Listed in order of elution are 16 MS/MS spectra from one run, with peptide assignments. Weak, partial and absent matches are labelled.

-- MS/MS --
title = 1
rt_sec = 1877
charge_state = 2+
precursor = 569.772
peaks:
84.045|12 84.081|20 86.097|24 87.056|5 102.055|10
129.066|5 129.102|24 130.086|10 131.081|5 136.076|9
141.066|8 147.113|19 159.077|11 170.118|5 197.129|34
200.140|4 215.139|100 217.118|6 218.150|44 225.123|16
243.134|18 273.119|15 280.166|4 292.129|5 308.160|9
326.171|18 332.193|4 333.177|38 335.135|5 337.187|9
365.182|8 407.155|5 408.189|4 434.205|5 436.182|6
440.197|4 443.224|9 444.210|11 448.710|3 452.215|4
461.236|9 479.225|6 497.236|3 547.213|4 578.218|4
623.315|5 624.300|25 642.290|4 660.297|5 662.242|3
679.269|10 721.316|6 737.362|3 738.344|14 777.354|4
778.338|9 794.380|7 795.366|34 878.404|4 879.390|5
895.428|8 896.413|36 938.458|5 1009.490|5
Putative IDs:
1. ELTGNYQN[Deamidated]AK	firm
Monoisotopic mass: 1137.5302 Da; Share of listed intensity explained: 79%; Bonds covered: 9 of 9; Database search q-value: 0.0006; Order taken from the database: none
Labelled peaks:
- y1, 147.113
- y2, 218.150
- y3, 333.177
- y4, 461.236
- y5, 624.300
- y6, 738.344
- y7, 795.366
- y8, 896.413
- y8++, 448.710
- y9, 1009.490
- b2, 243.134
- y1-H2O, 129.102
- y1-NH3, 130.086
- y2-H2O, 200.140
- y4-H2O, 443.224
- y4-NH3, 444.210
- y6-NH3, 721.316
- y7-NH3, 778.338
- y8-H2O, 878.404
- y8-NH3, 879.390
- y8-NH3++, 440.197
- b2-H2O, 225.123
- b3-H2O, 326.171
- b5-H2O, 497.236
- b6-H2O, 660.297
- a1, 102.055
- a2, 215.139
- int TG-CO, 131.081
- int TG-H2O, 141.066
- int TG, 159.077
- int TGN, 273.119
- int YQ, 292.129
- int GNY, 335.135
- int YQN[Deamidated], 407.155
- int TGNY, 436.182
- immonium E-H2O, 84.045
- immonium K-NH3, 84.081
- immonium L/I, 86.097
- immonium N, 87.056
- immonium Y, 136.076

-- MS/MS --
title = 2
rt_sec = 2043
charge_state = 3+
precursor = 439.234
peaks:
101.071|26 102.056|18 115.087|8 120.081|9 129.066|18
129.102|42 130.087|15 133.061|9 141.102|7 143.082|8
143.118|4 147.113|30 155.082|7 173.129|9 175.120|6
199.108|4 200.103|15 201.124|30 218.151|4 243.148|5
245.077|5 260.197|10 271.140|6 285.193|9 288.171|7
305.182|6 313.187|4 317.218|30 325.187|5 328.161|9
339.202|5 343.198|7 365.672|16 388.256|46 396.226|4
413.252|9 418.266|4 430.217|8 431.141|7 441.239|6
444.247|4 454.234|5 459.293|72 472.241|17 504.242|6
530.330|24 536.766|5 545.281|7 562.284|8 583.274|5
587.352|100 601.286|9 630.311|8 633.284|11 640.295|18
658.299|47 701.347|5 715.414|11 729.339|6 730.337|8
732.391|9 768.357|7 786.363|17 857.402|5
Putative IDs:
1. KVDEEGAGAAAGLK	firm
Monoisotopic mass: 1314.6779 Da; Share of listed intensity explained: 74%; Bonds covered: 11 of 13; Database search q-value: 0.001; Order taken from the database: K1-D3
Labelled peaks:
- y1, 147.113
- y2, 260.197
- y3, 317.218
- y4, 388.256
- y5, 459.293
- y6, 530.330
- y7, 587.352
- y9, 715.414
- b3, 343.198
- b4, 472.241
- b5, 601.286
- b6, 658.299
- b7, 729.339
- b8, 786.363
- b9, 857.402
- y1-H2O, 129.102
- y1-NH3, 130.087
- b3-H2O, 325.187
- b4-H2O, 454.234
- b5-H2O, 583.274
- b6-H2O, 640.295
- b8-H2O, 768.357
- a4, 444.247
- a6, 630.311
- a7, 701.347
- int GA-CO, 101.071
- int AA-CO, 115.087
- int GA, 129.066
- int AA, 143.082
- int AGA, 200.103
- int DE, 245.077
- int AGAA, 271.140
- int AAGL, 313.187
- int DEEG, 431.141
- immonium E, 102.056

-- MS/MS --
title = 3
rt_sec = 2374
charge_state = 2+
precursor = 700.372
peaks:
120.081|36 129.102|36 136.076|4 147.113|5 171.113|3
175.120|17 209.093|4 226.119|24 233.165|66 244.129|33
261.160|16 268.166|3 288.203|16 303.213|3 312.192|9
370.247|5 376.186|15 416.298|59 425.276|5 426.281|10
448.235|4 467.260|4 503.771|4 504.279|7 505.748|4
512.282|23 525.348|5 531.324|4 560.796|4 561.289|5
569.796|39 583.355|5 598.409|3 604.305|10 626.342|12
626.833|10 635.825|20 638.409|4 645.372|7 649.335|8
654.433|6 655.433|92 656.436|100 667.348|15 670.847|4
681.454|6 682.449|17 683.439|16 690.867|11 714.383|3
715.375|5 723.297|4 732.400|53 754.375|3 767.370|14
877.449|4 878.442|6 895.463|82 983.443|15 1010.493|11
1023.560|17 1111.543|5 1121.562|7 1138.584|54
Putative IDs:
1. FIDKYSNDLRK as its M+1 isotope	firm
Monoisotopic mass: 1397.7303 Da; Share of listed intensity explained: 60%; Bonds covered: 10 of 10; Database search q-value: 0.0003; Order taken from the database: none
Labelled peaks:
- y1, 147.113
- y2, 303.213
- y3, 416.298
- y4, 531.324
- y5, 645.372
- y6, 732.400
- y7, 895.463
- y7++, 448.235
- y8, 1023.560
- y8++, 512.282
- y9, 1138.584
- y9++, 569.796
- y10++, 626.342
- b2, 261.160
- b3, 376.186
- b4, 504.279
- b5, 667.348
- b6, 754.375
- b8, 983.443
- y1-H2O, 129.102
- y6-H2O, 714.383
- y6-NH3, 715.375
- y7-H2O, 877.449
- y7-NH3, 878.442
- y8-NH3++, 503.771
- y9-NH3, 1121.562
- y9-H2O++, 560.796
- y9-NH3++, 561.289
- b5-H2O, 649.335
- a2, 233.165
- parent-H2O++, 690.867
- int DK, 244.129
- immonium F, 120.081
- immonium Y, 136.076

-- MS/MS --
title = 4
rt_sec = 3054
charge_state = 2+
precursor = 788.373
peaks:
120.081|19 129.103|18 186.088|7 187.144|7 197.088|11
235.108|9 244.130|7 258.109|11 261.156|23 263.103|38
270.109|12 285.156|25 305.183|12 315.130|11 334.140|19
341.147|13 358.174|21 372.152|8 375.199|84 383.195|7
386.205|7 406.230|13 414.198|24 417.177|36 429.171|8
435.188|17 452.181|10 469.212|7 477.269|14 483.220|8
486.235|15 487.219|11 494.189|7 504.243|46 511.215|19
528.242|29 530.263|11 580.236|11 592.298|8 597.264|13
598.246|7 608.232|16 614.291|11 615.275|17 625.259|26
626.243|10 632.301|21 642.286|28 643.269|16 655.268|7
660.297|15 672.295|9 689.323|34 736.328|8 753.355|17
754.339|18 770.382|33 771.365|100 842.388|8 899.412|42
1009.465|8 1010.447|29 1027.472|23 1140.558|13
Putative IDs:
1. FDATIQGSYDATTGK as its M+1 isotope	firm
Monoisotopic mass: 1573.7260 Da; Share of listed intensity explained: 29%; Bonds covered: 10 of 14; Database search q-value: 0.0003; Order taken from the database: F1-D2, S8-Y9, T13-K15
Labelled peaks:
- y3, 305.183
- y4, 406.230
- y5, 477.269
- y6, 592.298
- y8, 842.388
- y9, 899.412
- y10, 1027.472
- y11, 1140.558
- b2, 263.103
- b3, 334.140
- b4, 435.188
- y1-H2O, 129.103
- y10-H2O, 1009.465
- y10-NH3, 1010.447
- b4-H2O, 417.177
- b5-H2O, 530.263
- a2, 235.108
- int IQGS, 386.205
- immonium F, 120.081

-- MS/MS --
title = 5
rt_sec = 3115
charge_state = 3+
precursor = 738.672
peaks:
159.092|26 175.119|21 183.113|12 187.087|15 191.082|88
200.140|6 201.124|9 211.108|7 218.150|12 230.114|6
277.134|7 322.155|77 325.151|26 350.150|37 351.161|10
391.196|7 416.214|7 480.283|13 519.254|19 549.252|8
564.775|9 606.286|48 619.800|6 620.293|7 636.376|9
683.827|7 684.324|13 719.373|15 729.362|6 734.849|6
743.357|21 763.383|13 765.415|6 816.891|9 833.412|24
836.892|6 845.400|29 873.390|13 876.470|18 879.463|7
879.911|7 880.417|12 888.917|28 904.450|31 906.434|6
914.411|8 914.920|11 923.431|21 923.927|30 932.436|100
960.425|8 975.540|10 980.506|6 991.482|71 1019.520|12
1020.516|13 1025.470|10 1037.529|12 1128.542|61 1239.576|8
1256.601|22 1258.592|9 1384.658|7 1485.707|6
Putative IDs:
1. YWSSGFTQQHSANISGATDR as its M+1 isotope	firm
Monoisotopic mass: 2211.9934 Da; Share of listed intensity explained: 69%; Bonds covered: 17 of 19; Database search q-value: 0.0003; Order taken from the database: G16-A17, T18-D19
Labelled peaks:
- y1, 175.119
- y3, 391.196
- y5, 519.254
- y6, 606.286
- y7, 719.373
- y8, 833.412
- y9, 904.450
- y10, 991.482
- y11, 1128.542
- y11++, 564.775
- y12, 1256.601
- y13, 1384.658
- y14, 1485.707
- y14++, 743.357
- y15++, 816.891
- y16++, 845.400
- y17++, 888.917
- y18++, 932.436
- y19++, 1025.470
- b2, 350.150
- y12-NH3, 1239.576
- y12-H2O++, 619.800
- y12-NH3++, 620.293
- y13-H2O++, 683.827
- y13-NH3++, 684.324
- y14-NH3++, 734.849
- y16-NH3++, 836.892
- y17-H2O++, 879.911
- y18-H2O++, 923.431
- y18-NH3++, 923.927
- a2, 322.155
- int IS-H2O, 183.113
- int IS, 201.124
- int TQ, 230.114
- immonium W, 159.092
- y17-H2O++ 13C, 880.417

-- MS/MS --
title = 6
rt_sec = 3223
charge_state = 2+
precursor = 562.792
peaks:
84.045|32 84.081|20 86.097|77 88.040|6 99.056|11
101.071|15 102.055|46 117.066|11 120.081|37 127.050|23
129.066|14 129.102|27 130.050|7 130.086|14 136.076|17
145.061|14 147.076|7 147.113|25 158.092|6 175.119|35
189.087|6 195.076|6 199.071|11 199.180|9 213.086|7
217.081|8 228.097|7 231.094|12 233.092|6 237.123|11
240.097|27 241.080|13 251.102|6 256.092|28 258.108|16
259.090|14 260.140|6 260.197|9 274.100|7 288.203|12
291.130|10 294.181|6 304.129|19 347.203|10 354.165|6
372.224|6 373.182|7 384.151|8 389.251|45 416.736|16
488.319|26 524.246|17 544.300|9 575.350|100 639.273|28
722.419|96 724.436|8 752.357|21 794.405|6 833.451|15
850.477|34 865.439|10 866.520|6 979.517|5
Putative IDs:
1. GSEQFSVTLR as its M+1 isotope	firm
Monoisotopic mass: 1122.5669 Da; Share of listed intensity explained: 65%; Bonds covered: 8 of 9; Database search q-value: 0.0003; Order taken from the database: G1-S2
Labelled peaks:
- y1, 175.119
- y2, 288.203
- y3, 389.251
- y4, 488.319
- y5, 575.350
- y6, 722.419
- y7, 850.477
- y8, 979.517
- b2, 145.061
- b3, 274.100
- y1-NH3, 158.092
- y3-NH3, 372.224
- y7-NH3, 833.451
- y7-H2O++, 416.736
- b2-H2O, 127.050
- b3-H2O, 256.092
- b4-H2O, 384.151
- a2, 117.066
- int SE-CO, 189.087
- int SE-H2O, 199.071
- int SE, 217.081
- int EQ-H2O, 240.097
- int EQ, 258.108
- immonium E-H2O, 84.045
- immonium L/I, 86.097
- immonium Q, 101.071
- immonium E, 102.055
- immonium F, 120.081

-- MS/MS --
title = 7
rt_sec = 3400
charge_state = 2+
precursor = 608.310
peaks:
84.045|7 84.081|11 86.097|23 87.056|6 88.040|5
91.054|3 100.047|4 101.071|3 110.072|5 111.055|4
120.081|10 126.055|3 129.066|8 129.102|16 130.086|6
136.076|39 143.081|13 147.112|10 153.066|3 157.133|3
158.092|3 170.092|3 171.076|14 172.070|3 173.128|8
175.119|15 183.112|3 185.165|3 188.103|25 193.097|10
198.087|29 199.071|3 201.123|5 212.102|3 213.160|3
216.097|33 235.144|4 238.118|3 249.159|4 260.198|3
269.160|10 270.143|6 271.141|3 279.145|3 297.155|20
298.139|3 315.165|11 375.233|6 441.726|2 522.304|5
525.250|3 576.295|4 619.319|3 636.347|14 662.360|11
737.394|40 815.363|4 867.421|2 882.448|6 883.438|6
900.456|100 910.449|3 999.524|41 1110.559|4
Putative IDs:
1. NTVYTNFSIR as its M+1 isotope	firm
Monoisotopic mass: 1213.6091 Da; Share of listed intensity explained: 68%; Bonds covered: 7 of 9; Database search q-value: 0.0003; Order taken from the database: N1-T2, S8-I9
Labelled peaks:
- y1, 175.119
- y3, 375.233
- y4, 522.304
- y5, 636.347
- y6, 737.394
- y7, 900.456
- y8, 999.524
- b2, 216.097
- b3, 315.165
- y1-NH3, 158.092
- y5-NH3, 619.319
- y7-H2O, 882.448
- y7-H2O++, 441.726
- b2-H2O, 198.087
- b2-NH3, 199.071
- b3-H2O, 297.155
- b3-NH3, 298.139
- a1, 87.056
- a2, 188.103
- int TV-CO, 173.128
- int TV-H2O, 183.112
- int TV, 201.123
- immonium L/I, 86.097
- immonium F, 120.081
- immonium Y, 136.076

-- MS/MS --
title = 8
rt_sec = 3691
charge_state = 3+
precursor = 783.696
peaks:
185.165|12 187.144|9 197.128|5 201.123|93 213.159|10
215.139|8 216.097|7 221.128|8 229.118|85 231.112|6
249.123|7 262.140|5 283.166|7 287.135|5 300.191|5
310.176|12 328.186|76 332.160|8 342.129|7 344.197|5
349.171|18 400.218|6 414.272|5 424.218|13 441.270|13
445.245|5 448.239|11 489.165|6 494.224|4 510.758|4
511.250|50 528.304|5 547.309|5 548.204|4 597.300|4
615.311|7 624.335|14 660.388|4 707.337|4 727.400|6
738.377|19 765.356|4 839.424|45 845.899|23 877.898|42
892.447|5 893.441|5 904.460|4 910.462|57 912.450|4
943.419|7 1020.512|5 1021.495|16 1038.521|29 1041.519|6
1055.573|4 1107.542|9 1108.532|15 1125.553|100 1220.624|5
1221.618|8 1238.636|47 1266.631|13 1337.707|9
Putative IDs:
1. ITFTMPEDM[Oxidation]PQHEDIVVSDK as its M+1 isotope	good
Monoisotopic mass: 2347.0712 Da; Share of listed intensity explained: 17%; Bonds covered: 12 of 19; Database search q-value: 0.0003; Order taken from the database: I1-T2, F3-T4, P6-D8, P10-Q11, E13-D14, D19-K20
Labelled peaks:
- y2, 262.140
- y3, 349.171
- y4, 448.239
- y5, 547.309
- y6, 660.388
- y8, 904.460
- y9, 1041.519
- y11, 1266.631
- y12++, 707.337
- y15++, 877.898
- y16++, 943.419
- b2, 215.139
- y15-CH4SO++, 845.899
- b2-H2O, 197.128
- b3-H2O, 344.197
- b4-H2O, 445.245
- a2, 187.144

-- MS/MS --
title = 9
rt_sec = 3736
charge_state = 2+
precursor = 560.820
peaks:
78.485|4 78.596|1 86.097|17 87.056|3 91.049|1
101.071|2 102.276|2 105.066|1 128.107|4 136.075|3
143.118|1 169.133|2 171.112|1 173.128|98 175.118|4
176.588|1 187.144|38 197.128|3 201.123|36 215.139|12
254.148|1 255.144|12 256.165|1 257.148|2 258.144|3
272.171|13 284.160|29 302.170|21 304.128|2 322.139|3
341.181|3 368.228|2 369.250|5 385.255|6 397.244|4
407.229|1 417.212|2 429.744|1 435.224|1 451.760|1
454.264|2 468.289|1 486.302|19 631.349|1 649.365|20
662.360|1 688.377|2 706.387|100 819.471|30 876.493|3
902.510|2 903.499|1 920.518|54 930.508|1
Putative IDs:
1. SITLGYTLPR	firm
Monoisotopic mass: 1119.6288 Da; Share of listed intensity explained: 92%; Bonds covered: 8 of 9; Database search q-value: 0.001; Order taken from the database: S1-I2
Labelled peaks:
- y1, 175.118
- y2, 272.171
- y3, 385.255
- y4, 486.302
- y5, 649.365
- y6, 706.387
- y7, 819.471
- y8, 920.518
- b2, 201.123
- b3, 302.170
- y2-NH3, 255.144
- y3-NH3, 368.228
- y4-H2O, 468.289
- y5-H2O, 631.349
- y6-H2O, 688.377
- y8-H2O, 902.510
- y8-NH3, 903.499
- y8-H2O++, 451.760
- b3-H2O, 284.160
- b4-H2O, 397.244
- b5-H2O, 454.264
- a2, 173.128
- int LG-CO, 143.118
- int LG, 171.112
- int IT-CO, 187.144
- int IT-H2O, 197.128
- int IT, 215.139
- int GYT-H2O, 304.128
- int GYT, 322.139
- int TLGY, 435.224
- immonium L/I, 86.097
- immonium Y, 136.075

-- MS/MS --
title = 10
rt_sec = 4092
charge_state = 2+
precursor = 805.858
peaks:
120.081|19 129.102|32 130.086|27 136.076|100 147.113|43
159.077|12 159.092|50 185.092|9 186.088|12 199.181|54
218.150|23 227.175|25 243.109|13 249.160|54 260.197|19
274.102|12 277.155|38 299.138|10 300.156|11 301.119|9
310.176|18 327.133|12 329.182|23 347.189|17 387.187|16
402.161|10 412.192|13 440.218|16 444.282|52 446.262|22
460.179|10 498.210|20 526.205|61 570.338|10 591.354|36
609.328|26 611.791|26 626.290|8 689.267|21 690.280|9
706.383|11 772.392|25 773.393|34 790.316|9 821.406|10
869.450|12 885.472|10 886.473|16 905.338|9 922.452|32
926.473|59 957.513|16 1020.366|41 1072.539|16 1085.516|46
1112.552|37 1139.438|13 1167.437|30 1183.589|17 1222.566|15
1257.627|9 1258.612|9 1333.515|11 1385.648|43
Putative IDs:
1. SS[Formyl]WHYTDDFPSIK	speculative
2. S[Formyl]SWHYTDDFPSIK	speculative
3. [Formyl]-SSWHYTDDFPSIK	speculative
Too few site-determining ions to place the modification firmly.
Labelled peaks (top candidate):
- y1, 147.113
- y2, 260.197
- y4, 444.282
- y5, 591.354
- y6, 706.383
- y7, 821.406
- y8, 922.452
- y9, 1085.516
- y10, 1222.566
- y10++, 611.791
- b4, 526.205
- b5, 689.267
- b6, 790.316
- b7, 905.338
- b8, 1020.366
- b9, 1167.437
- y1-H2O, 129.102
- y1-NH3, 130.086
- b11-H2O, 1333.515
- a4, 498.210
- a9, 1139.438
- int PS, 185.092
- immonium F, 120.081
- immonium Y, 136.076
- immonium W, 159.092

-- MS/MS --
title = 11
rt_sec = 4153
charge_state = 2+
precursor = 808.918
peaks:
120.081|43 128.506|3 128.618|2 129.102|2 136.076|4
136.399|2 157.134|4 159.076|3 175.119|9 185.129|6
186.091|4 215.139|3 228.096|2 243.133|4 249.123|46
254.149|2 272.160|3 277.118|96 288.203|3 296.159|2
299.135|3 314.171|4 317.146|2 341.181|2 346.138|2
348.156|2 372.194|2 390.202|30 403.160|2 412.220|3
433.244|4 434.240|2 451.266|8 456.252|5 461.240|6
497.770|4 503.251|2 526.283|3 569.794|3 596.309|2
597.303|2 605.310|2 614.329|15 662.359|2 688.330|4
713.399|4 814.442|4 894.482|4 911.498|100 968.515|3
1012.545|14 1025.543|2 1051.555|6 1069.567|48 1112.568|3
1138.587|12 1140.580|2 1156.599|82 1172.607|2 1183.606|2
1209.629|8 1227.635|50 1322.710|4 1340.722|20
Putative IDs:
1. FELASGTPTVYYIR	firm
Monoisotopic mass: 1615.8246 Da; Share of listed intensity explained: 92%; Bonds covered: 12 of 13; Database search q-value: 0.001; Order taken from the database: F1-E2
Labelled peaks:
- y1, 175.119
- y2, 288.203
- y3, 451.266
- y4, 614.329
- y5, 713.399
- y6, 814.442
- y7, 911.498
- y7++, 456.252
- y8, 1012.545
- y9, 1069.567
- y10, 1156.599
- y11, 1227.635
- y12, 1340.722
- b2, 277.118
- b3, 390.202
- b4, 461.240
- y3-NH3, 434.240
- y4-NH3, 597.303
- y8-H2O++, 497.770
- y9-H2O, 1051.555
- y9-H2O++, 526.283
- y10-H2O, 1138.587
- y10-H2O++, 569.794
- y11-H2O, 1209.629
- y12-H2O, 1322.710
- b3-H2O, 372.194
- b7-H2O, 688.330
- a2, 249.123
- a4, 433.244
- int LA-CO, 157.134
- int AS, 159.076
- int LA, 185.129
- int EL-CO, 215.139
- int EL, 243.133
- int LAS-H2O, 254.149
- int LAS, 272.160
- int ELA-H2O, 296.159
- int ELA, 314.171
- int ASGT, 317.146
- immonium F, 120.081
- immonium Y, 136.076

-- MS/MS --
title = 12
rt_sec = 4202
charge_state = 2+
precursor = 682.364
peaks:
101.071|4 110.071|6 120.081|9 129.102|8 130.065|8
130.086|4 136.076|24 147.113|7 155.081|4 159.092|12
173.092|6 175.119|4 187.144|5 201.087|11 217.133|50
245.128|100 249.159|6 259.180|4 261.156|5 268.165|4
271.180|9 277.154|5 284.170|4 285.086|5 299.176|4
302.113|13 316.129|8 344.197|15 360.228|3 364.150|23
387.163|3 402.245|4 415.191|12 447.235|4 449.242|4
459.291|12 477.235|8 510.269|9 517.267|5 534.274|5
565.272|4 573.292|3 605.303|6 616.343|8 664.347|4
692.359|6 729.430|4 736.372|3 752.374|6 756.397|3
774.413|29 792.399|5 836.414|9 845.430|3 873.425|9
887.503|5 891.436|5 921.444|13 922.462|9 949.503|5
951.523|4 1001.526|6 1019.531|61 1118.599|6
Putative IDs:
1. AEYLIPW[Dioxidation]VVNK	good
Monoisotopic mass: 1362.7184 Da; Share of listed intensity explained: 25%; Bonds covered: 8 of 10; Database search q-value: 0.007; Order taken from the database: A1-E2, P6-W7
Labelled peaks:
- y1, 147.113
- y2, 261.156
- y3, 360.228
- y4, 459.291
- y6, 774.413
- y7, 887.503
- b2, 201.087
- b3, 364.150
- b4, 477.235
- y1-H2O, 129.102
- y1-NH3, 130.086
- a2, 173.092
- a4, 449.242
- immonium Y, 136.076
- immonium W, 159.092

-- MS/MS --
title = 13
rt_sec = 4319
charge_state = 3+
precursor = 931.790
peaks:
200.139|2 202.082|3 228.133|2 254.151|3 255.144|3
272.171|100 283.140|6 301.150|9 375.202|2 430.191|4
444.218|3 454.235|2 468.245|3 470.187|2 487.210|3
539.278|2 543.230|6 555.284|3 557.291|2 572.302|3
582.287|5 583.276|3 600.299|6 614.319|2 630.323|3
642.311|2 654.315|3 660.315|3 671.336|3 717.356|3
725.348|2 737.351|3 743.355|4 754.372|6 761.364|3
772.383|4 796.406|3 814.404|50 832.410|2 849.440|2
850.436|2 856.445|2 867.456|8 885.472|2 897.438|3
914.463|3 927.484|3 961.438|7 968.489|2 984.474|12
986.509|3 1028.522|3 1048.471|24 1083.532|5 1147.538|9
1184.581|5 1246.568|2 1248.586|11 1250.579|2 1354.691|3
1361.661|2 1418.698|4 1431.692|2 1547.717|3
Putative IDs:
1. NSVEGIATITSTAEGLTVSM[Oxidation]PSSVGDPR as its M+1 isotope	firm
Monoisotopic mass: 2791.3546 Da; Share of listed intensity explained: 81%; Bonds covered: 21 of 27; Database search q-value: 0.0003; Order taken from the database: N1-S2, S11-A13, S23-V24, G25-D26, P27-R28
Labelled peaks:
- y2, 272.171
- y4, 444.218
- y6, 630.323
- y7, 717.356
- y8, 814.404
- y9, 961.438
- y10, 1048.471
- y11, 1147.538
- y12, 1248.586
- y13, 1361.661
- y14, 1418.698
- y15, 1547.717
- b2, 202.082
- b3, 301.150
- b4, 430.191
- b5, 487.210
- b6, 600.299
- b7, 671.336
- b8, 772.383
- b9, 885.472
- b10, 986.509
- b15, 1431.692
- y2-NH3, 255.144
- y9-CH4SO, 897.438
- y10-CH4SO, 984.474
- y12-CH4SO, 1184.581
- y14-CH4SO, 1354.691
- b3-H2O, 283.140
- b5-NH3, 470.187
- b6-H2O, 582.287
- b6-NH3, 583.276
- b7-NH3, 654.315
- b8-H2O, 754.372
- b9-H2O, 867.456
- a6, 572.302

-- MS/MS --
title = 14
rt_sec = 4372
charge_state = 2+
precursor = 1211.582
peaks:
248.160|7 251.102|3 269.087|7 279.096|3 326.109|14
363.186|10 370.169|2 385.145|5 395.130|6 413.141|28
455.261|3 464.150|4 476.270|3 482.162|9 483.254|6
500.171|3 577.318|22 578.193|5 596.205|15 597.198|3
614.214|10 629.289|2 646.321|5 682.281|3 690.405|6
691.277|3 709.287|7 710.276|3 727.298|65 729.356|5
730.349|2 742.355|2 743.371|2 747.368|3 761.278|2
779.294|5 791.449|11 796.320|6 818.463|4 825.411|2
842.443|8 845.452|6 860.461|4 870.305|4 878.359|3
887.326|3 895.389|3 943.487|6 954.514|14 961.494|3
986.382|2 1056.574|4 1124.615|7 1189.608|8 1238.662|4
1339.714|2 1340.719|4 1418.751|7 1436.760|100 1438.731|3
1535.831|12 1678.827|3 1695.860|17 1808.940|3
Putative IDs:
1. N[Ammonia-loss]NGGSSNIC[Carbamidomethyl]VPTNGIYTITIDTK	speculative
2. NN[Ammonia-loss]GGSSNIC[Carbamidomethyl]VPTNGIYTITIDTK	speculative
Too few site-determining ions to place the modification firmly.
Labelled peaks (top candidate):
- y2, 248.160
- y3, 363.186
- y4, 476.270
- y5, 577.318
- y6, 690.405
- y7, 791.449
- y8, 954.514
- y10, 1124.615
- y11, 1238.662
- y12, 1339.714
- y13, 1436.760
- y14, 1535.831
- y15, 1695.860
- y16, 1808.940
- b3, 269.087
- b4, 326.109
- b5, 413.141
- b6, 500.171
- b7, 614.214
- b8, 727.298
- b9, 887.326
- y13-H2O, 1418.751
- y15-NH3, 1678.827
- b5-H2O, 395.130
- b6-H2O, 482.162
- b7-H2O, 596.205
- b8-H2O, 709.287
- b8-NH3, 710.276
- b9-NH3, 870.305
- a5, 385.145
- int PTNG, 370.169
- int PTNGI, 483.254
- int PTNGIY, 646.321

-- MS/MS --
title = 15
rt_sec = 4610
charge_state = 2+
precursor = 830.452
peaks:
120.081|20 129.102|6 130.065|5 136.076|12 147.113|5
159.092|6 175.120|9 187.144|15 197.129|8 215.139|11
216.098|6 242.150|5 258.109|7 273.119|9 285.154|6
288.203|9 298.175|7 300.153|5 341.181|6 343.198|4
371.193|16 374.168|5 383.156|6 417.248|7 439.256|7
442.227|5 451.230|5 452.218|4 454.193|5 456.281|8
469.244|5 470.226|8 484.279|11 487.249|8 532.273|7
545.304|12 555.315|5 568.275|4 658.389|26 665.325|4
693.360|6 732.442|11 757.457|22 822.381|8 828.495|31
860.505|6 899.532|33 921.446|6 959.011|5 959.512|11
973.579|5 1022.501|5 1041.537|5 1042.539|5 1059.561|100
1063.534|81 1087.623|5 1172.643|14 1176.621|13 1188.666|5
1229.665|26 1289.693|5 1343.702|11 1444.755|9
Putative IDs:
1. ITTNGIC[Carbamidomethyl]AAVLQELR as its M+1 isotope	firm
Monoisotopic mass: 1657.8821 Da; Share of listed intensity explained: 59%; Bonds covered: 13 of 14; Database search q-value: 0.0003; Order taken from the database: I1-T2
Labelled peaks:
- y1, 175.120
- y2, 288.203
- y3, 417.248
- y4, 545.304
- y5, 658.389
- y6, 757.457
- y7, 828.495
- y8, 899.532
- y9, 1059.561
- y10, 1172.643
- y11, 1229.665
- y12, 1343.702
- y13, 1444.755
- b2, 215.139
- b5, 487.249
- y9-NH3, 1042.539
- b2-H2O, 197.129
- b3-H2O, 298.175
- b5-H2O, 469.244
- b5-NH3, 470.226
- a2, 187.144
- int TN, 216.098
- int LQ, 242.150
- int QE, 258.109
- int TNG, 273.119
- int NGI, 285.154
- int LQE, 371.193
- int TTNG, 374.168
- int LQEL, 484.279

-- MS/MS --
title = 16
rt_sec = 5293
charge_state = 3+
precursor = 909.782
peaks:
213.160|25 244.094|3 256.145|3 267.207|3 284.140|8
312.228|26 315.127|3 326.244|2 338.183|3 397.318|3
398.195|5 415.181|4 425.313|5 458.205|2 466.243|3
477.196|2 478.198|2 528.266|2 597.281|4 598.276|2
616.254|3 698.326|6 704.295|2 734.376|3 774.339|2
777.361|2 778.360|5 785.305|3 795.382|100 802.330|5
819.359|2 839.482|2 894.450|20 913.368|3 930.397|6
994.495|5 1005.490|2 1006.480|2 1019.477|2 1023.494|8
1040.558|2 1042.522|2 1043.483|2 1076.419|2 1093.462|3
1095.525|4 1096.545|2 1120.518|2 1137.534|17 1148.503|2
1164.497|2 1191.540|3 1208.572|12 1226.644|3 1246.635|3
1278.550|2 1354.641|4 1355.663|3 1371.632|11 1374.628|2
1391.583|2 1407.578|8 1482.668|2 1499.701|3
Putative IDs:
1. IVVLPWMSNWQYANEVPTMQYR as its M+2 isotope	firm
Monoisotopic mass: 2724.3192 Da; Share of listed intensity explained: 78%; Bonds covered: 16 of 21; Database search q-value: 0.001; Order taken from the database: I1-V2, P5-M7, S8-N9, Y21-R22
Labelled peaks:
- y2, 338.183
- y3, 466.243
- y4, 597.281
- y5, 698.326
- y6, 795.382
- y6++, 398.195
- y7, 894.450
- y8, 1023.494
- y9, 1137.534
- y10, 1208.572
- y11, 1371.632
- y12, 1499.701
- b2, 213.160
- b3, 312.228
- b4, 425.313
- b7, 839.482
- b9, 1040.558
- b10, 1226.644
- y6-NH3, 778.360
- y8-H2O, 1005.490
- y9-NH3, 1120.518
- y10-NH3, 1191.540
- y12-NH3, 1482.668
- a4, 397.318
- int NE, 244.094
- int PW-CO, 256.145
- int PW, 284.140
- int ANE, 315.127
- int PWM, 415.181
- int PTMQ, 458.205
- int LPWM, 528.266
- int PWMSN, 616.254
- int PWMSNW, 802.330

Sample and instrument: The analysed material came from Segatella baroniae B14. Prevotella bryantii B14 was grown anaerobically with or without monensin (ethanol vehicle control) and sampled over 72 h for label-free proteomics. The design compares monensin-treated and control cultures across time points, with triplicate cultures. The proteins underwent trypsin digestion. Instrument and fragmentation method: Q Exactive HF, HCD.